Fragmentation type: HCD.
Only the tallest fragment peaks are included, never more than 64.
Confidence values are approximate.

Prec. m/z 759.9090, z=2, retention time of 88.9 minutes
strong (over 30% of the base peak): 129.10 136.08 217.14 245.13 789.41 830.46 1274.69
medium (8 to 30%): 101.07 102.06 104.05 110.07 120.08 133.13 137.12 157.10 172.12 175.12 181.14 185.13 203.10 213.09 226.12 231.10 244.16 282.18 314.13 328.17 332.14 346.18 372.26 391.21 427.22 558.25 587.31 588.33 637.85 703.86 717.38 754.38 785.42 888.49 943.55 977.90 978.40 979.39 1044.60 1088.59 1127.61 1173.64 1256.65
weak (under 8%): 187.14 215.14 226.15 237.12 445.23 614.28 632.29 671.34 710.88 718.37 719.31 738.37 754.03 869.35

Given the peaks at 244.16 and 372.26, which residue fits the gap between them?
The match is lysine (K): gap 128.10, residue mass 128.09.

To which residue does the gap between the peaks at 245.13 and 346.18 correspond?
The observed gap, 101.05, agrees with the residue mass of threonine (T), 101.05.

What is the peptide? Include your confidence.
MITETIIETDKPK
Probability: 99%
Competing matches: none close

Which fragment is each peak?
immonium E 102.06, immonium M 104.05, y1-H2O 129.10, a2 217.14, y2-H2O 226.15, y2 244.16, b2 245.13, TET-H2O internal 314.13, b3-H2O 328.17, TET internal 332.14, b3 346.18, y3 372.26, ITET internal 445.23, y5 588.33, y11++ 637.85, b6-H2O 671.34, y6 717.38, y7 830.46, y8 943.55, y9 1044.60, y10 1173.64, y11 1274.69